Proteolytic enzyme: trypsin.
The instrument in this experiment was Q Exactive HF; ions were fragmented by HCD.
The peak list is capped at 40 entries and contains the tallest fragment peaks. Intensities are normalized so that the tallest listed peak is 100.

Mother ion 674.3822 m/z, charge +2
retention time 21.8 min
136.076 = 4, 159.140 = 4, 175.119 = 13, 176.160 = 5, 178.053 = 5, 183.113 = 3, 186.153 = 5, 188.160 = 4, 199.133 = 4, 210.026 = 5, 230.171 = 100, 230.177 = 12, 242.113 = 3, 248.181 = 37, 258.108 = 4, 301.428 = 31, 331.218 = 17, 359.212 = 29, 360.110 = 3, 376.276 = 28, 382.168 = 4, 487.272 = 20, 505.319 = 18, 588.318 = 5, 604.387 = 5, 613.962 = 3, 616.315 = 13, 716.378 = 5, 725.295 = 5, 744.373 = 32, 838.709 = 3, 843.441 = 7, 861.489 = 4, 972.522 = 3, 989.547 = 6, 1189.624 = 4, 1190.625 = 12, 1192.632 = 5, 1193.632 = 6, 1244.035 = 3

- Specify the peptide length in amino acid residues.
  It has 7 residues.

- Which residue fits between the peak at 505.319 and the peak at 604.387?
  A residue mass of 99.068, that of valine (V), matches the observed gap of 99.068.

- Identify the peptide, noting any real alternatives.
  (tmt)-EQEQVEK(tmt) - 99%

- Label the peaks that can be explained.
  230.171 intact tag | 331.218 a1 | 359.212 b1 | 376.276 y1 | 487.272 b2 | 505.319 y2 | 588.318 a3 | 604.387 y3 | 616.315 b3 | 716.378 a4 | 744.373 b4 | 843.441 b5 | 861.489 y5 | 972.522 y6-17 | 989.547 y6

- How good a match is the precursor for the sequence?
  From the calculated m/z, 674.3796, an error of +3.8 ppm follows.